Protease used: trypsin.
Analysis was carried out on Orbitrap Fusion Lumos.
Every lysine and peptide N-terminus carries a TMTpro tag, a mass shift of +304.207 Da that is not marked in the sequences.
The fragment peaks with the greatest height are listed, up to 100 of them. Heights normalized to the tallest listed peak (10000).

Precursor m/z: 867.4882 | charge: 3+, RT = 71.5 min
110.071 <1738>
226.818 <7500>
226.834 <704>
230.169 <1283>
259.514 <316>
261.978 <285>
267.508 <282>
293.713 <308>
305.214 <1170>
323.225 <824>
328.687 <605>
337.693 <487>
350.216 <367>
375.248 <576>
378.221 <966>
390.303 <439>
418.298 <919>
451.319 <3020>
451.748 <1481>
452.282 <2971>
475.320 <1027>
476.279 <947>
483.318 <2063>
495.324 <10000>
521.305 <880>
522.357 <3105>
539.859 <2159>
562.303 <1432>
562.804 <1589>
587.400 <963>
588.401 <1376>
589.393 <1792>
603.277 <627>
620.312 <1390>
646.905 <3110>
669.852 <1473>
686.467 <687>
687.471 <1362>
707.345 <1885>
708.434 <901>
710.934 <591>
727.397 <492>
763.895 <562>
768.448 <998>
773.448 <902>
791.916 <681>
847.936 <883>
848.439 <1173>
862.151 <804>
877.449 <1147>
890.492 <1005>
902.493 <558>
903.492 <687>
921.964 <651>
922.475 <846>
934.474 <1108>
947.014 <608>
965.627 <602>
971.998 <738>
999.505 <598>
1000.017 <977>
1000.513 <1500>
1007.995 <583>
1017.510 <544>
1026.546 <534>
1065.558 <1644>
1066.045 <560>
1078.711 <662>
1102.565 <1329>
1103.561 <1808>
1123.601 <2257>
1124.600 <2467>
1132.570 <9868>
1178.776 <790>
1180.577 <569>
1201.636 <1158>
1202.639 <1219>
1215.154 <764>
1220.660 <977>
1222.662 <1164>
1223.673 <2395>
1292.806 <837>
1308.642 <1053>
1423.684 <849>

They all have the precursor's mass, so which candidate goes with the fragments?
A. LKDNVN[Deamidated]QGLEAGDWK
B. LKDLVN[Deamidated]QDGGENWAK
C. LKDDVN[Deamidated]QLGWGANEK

B = LKDLVN[Deamidated]QDGGENWAK. The b and y ion matches total 4 for A, 17 for B and 6 for C.

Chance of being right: 99%
Annotation: {"305.21": "whole tag", "390.30": "a(1)+", "418.30": "b(1)+", "451.32": "y(1)+", "483.32": "b(3)++", "522.36": "y(2)+", "539.86": "b(4)++", "589.39": "b(5)++", "646.91": "b(6)++", "708.43": "y(3)+", "710.93": "b(7)++", "768.45": "b(8)++", "947.01": "b(12)++", "965.63": "b(3)+", "1065.56": "y(7)+", "1078.71": "b(4)+", "1292.81": "b(6)+", "1308.64": "y(9)+", "1423.68": "y(10)+"}